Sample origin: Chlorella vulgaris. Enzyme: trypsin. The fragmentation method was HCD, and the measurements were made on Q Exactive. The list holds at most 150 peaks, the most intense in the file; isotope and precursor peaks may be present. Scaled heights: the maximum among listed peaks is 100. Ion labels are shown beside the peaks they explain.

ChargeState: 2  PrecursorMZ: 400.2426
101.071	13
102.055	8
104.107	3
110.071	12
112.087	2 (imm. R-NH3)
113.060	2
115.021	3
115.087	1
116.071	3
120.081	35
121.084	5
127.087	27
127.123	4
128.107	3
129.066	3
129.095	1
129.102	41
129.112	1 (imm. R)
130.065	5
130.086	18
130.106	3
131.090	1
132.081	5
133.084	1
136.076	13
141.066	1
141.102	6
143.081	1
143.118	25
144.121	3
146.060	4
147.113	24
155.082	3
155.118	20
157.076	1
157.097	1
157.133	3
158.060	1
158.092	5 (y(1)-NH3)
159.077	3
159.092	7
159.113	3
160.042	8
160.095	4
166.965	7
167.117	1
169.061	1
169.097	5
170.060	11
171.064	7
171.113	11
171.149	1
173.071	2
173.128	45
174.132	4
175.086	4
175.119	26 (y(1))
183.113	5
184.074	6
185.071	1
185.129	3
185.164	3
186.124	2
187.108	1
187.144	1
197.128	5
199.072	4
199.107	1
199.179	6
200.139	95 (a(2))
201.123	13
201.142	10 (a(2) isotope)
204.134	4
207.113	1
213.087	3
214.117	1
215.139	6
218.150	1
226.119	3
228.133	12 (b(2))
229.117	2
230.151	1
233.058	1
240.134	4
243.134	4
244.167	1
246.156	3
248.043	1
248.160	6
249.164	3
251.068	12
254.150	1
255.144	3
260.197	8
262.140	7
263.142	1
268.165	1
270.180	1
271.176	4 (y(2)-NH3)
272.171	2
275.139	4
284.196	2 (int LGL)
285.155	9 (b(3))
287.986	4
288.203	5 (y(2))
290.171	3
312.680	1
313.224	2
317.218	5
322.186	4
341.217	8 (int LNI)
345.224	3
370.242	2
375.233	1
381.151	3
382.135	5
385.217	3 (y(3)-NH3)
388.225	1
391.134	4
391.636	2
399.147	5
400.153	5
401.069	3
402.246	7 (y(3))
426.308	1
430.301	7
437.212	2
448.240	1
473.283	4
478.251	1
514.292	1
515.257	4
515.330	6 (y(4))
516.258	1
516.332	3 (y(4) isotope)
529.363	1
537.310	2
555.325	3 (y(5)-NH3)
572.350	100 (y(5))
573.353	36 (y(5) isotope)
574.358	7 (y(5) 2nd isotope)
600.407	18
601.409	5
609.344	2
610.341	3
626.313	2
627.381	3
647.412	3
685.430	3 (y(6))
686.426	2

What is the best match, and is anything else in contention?
(+57.02)-GLGLNIR [85%]

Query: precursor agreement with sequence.
The deviation from the calculated m/z of 400.2429 is -0.7 ppm.

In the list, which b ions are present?
b2 and b3.

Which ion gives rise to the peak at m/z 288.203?
You are looking at y(2) at m/z 288.203, which corresponds to the last 2 residues (IR), charge 1+.